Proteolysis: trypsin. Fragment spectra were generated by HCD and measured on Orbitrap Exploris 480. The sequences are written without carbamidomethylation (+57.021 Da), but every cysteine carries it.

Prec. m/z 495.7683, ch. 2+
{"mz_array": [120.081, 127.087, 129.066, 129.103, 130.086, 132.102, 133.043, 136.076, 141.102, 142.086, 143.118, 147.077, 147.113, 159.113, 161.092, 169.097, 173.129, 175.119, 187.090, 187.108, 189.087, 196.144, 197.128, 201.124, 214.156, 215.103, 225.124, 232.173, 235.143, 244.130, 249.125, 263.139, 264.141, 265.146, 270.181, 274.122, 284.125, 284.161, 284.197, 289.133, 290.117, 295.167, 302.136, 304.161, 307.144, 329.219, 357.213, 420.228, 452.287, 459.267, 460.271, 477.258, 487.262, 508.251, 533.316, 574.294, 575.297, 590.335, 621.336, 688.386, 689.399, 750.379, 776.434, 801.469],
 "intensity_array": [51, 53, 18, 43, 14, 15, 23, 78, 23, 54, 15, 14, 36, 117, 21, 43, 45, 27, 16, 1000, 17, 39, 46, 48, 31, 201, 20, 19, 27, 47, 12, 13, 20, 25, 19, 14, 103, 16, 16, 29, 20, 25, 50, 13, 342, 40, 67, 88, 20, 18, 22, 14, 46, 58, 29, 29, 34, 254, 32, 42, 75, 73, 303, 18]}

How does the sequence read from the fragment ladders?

The precursor, m/z 495.7683 with charge state 2+, has neutral mass 989.522 Da.

y fragments, read from the C-terminus, starting with one water and one proton (19.018):
y1 147.113: +128.095 = K
y2 307.144: +160.031 = C(+57.02)
y3 420.228: +113.084 = L/I
y4 533.316: +113.088 = L/I
y5 590.335: +57.019 = G
y6 689.399: +99.064 = V
y7 776.434: +87.035 = S
Going from the last y ion to the whole peptide (MH+): 214.10 = a gap that may be D + V (this step gives no order)

We read the b series from the N-terminus, starting from a proton (1.007):
b2 215.103: +214.096 = a gap that may be D + V (this step gives no order)
b3 302.136: +87.033 = S

The steps fix [214.096 Da]SVGLLCK, where a mass stands for residues that they leave open. Any L could be I.

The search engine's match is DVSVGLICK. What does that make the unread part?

The gap of 214.096 is DV, calculated 214.095.
The peptide's calculated mass is 989.522 Da.

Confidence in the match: 0.99
Ions assigned:
- a2, 187.108
- y2, 307.144
- y7, 776.434
- y5, 590.335
- b2, 215.103
- b3-H2O, 284.125
- y3, 420.228
- y6, 689.399
- int. SVGL, 357.213
- b3, 302.136
- int. SVG, 244.130
- y1-H2O, 129.103
- y1, 147.113
- y4, 533.316
- y2-H2O, 289.133
- Imm-C(cam), 133.043
- y2-NH3, 290.117
- int. VGL, 270.181
- int. GLI, 284.197
- int. IC, 274.122
- y1-NH3, 130.086